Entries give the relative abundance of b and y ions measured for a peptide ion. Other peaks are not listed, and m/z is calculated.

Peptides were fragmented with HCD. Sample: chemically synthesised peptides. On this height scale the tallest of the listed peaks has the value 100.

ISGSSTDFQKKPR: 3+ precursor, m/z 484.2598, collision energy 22
201.123 : 18 (b2)
258.145 : 1 (b3)
272.172 : 1 (y2)
345.177 : 1 (b4)
400.267 : 1 (y3)
402.248 : 2 (y6^2+)
432.209 : 1 (b5)
459.761 : 1 (y7^2+)
510.285 : 1 (y8^2+)
528.362 : 1 (y4)
553.801 : 5 (y9^2+)
597.317 : 4 (y10^2+)
625.828 : 84 (y11^2+)
648.284 : 1 (b7)
656.420 : 1 (y5)
669.344 : 100 (y12^2+)
803.489 : 1 (y6)

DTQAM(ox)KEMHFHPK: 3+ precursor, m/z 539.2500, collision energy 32
147.113 : 16 (y1)
217.082 : 24 (b2)
244.166 : 100 (y2)
333.180 : 8 (y5^2+)
345.140 : 5 (b3)
346.158 : 6 (b6^2+)
381.224 : 13 (y3)
398.700 : 13 (y6^2+)
416.178 : 9 (b4)
527.269 : 13 (y8^2+)
528.293 : 15 (y4)
544.729 : 6 (b9^2+)
600.786 : 15 (y9^2+)
636.305 : 59 (y10^2+)
665.352 : 15 (y5)
686.792 : 15 (b11^2+)
700.334 : 23 (y11^2+)
735.319 : 3 (b12^2+)
750.858 : 2 (y12^2+)
796.392 : 10 (y6)
820.351 : 8 (b7)
925.435 : 12 (y7)
951.391 : 4 (b8)
1053.530 : 7 (y8)
1235.518 : 3 (b10)

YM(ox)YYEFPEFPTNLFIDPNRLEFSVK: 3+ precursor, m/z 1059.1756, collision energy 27
311.106 : 58 (b2)
333.213 : 3 (y3)
474.169 : 33 (b3)
480.282 : 5 (y4)
545.306 : 9 (y9^2+)
637.233 : 8 (b4)
766.275 : 12 (b5)
913.344 : 9 (b6)
945.510 : 17 (y16^2+)
1019.044 : 11 (y17^2+)
1083.565 : 4 (y18^2+)
1089.605 : 24 (y9)
1132.092 : 100 (y19^2+)
1204.632 : 4 (y10)
1205.626 : 42 (y20^2+)
1270.147 : 13 (y21^2+)
1351.679 : 10 (y22^2+)
1433.210 : 11 (y23^2+)
1464.785 : 5 (y12)

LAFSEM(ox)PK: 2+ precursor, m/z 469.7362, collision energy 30
147.113 : 4 (y1)
185.128 : 41 (b2)
244.166 : 18 (y2)
332.197 : 1 (b3)
377.676 : 11 (y6^2+)
391.201 : 8 (y3)
520.244 : 14 (y4)
607.276 : 56 (y5)
754.344 : 100 (y6)
825.381 : 41 (y7)

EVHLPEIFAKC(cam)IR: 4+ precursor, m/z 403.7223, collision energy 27
175.119 : 8 (y1)
265.483 : 4 (y6^3+)
288.203 : 6 (y2)
288.668 : 9 (y4^2+)
303.178 : 2 (y7^3+)
324.187 : 22 (y5^2+)
366.177 : 6 (b3)
378.543 : 5 (y9^3+)
397.721 : 100 (y6^2+)
448.234 : 26 (y3)
454.263 : 27 (y7^2+)
461.924 : 1 (y11^3+)
479.261 : 4 (b4)
494.947 : 1 (y12^3+)
518.777 : 4 (b9^2+)
518.784 : 4 (y8^2+)
567.310 : 8 (y9^2+)
576.329 : 27 (y4)
647.366 : 28 (y5)
705.357 : 1 (b6)
794.434 : 8 (y6)

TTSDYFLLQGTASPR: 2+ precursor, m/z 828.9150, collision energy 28
203.103 : 14 (b2)
272.172 : 21 (y2)
359.204 : 24 (y3)
405.162 : 14 (b4)
430.241 : 13 (y4)
531.289 : 12 (y5)
568.225 : 7 (b5)
588.310 : 62 (y6)
715.293 : 7 (b6)
716.369 : 67 (y7)
828.377 : 12 (b7)
829.453 : 100 (y8)
941.461 : 5 (b8)
942.537 : 60 (y9)
1069.520 : 1 (b9)
1089.605 : 47 (y10)
1252.668 : 14 (y11)
1367.695 : 6 (y12)
1454.727 : 11 (y13)

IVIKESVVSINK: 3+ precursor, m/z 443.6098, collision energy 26
147.113 : 8 (y1)
213.160 : 36 (b2)
231.140 : 4 (y4^2+)
261.156 : 21 (y2)
280.674 : 13 (y5^2+)
326.244 : 2 (b3)
335.710 : 3 (b6^2+)
374.240 : 11 (y3)
385.245 : 2 (b7^2+)
434.779 : 2 (b8^2+)
461.272 : 79 (y4)
502.293 : 37 (y9^2+)
558.835 : 100 (y10^2+)
560.340 : 54 (y5)
583.381 : 3 (b5)
608.369 : 60 (y11^2+)
659.409 : 4 (y6)
670.413 : 18 (b6)
746.441 : 11 (y7)
769.482 : 28 (b7)
868.550 : 2 (b8)
875.483 : 30 (y8)
955.582 : 1 (b9)
1003.578 : 6 (y9)

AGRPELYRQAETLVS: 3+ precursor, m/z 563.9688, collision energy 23
106.050 : 9 (y1)
205.118 : 8 (y2)
472.259 : 1 (b8^2+)
571.807 : 1 (b10^2+)
636.328 : 4 (b11^2+)
686.852 : 29 (b12^2+)
743.394 : 100 (b13^2+)
792.928 : 31 (b14^2+)